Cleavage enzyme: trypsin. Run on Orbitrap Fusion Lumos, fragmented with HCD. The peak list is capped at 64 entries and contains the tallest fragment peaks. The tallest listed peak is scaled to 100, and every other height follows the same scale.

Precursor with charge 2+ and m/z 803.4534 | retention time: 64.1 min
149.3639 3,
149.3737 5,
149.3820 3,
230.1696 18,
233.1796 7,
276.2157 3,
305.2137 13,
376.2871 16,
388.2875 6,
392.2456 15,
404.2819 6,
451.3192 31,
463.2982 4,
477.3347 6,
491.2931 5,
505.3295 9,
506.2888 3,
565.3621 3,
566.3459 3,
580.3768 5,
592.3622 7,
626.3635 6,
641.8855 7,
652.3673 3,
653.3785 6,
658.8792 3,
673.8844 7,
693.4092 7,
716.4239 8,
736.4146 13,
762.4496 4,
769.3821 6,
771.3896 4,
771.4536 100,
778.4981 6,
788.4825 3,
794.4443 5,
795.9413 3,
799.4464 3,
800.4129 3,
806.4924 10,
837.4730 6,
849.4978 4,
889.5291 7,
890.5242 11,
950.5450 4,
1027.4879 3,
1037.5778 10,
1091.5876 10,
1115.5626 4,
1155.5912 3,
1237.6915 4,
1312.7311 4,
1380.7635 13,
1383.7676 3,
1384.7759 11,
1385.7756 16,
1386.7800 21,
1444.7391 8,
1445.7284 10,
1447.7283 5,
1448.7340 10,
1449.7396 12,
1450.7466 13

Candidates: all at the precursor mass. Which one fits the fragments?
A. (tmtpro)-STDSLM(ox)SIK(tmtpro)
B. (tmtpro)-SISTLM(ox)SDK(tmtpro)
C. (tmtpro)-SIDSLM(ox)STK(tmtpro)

Result: B, (tmtpro)-SISTLM(ox)SDK(tmtpro).

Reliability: very high
Peak assignments: intact tag = 305.2137, b1 = 392.2456, y1 = 451.3192, a2 = 477.3347, b2 = 505.3295, y2 = 566.3459, b3 = 592.3622, y3 = 653.3785, b4 = 693.4092, y4-CH4SO = 736.4146, prec-CH4SO²⁺ = 771.4536, a5 = 778.4981, b5-H2O = 788.4825, prec-H2O²⁺ = 794.4443, y4 = 800.4129, b5 = 806.4924, y5-CH4SO = 849.4978, b6-CH4SO = 889.5291, y6-CH4SO = 950.5450, y7-CH4SO = 1037.5778, b8-CH4SO = 1091.5876, b8 = 1155.5912